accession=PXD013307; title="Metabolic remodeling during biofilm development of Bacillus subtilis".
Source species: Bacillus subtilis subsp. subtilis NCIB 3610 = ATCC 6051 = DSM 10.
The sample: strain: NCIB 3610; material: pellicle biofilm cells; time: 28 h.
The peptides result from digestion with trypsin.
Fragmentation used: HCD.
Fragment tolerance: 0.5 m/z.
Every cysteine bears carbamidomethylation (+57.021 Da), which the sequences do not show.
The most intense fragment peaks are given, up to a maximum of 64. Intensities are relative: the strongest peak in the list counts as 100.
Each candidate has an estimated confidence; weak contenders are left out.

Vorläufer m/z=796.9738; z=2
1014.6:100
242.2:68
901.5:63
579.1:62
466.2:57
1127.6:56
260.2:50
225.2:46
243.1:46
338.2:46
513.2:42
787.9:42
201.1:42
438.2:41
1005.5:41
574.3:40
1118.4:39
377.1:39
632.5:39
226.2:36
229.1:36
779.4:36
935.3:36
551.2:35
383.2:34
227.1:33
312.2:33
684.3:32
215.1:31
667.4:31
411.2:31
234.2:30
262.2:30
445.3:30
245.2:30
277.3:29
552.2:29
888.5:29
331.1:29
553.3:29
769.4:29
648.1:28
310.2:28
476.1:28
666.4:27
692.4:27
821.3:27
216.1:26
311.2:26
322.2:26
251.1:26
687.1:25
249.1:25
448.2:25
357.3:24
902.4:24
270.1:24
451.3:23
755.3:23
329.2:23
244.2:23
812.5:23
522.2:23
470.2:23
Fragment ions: 242.2 [b2 or y2-18]; 260.2 [y2]; 312.2 [b3-17]; 329.2 [b3]; 331.1 [y3]; 438.2 [a4]; 445.3 [y4]; 448.2 [b4-18]; 451.3 [y8^2]; 466.2 [b4]; 574.3 [y5]; 692.4 [b6]; 787.9 [precursor-18^2]; 888.5 [b8-18]; 901.5 [y8]; 902.4 [y8+i]; 1014.6 [y9]; 1127.6 [y10]
Sequence: IQSHLLTILENALK (0.99)
Monoisotopic mass: 1591.9297 Da
Bonds covered: 8 of 13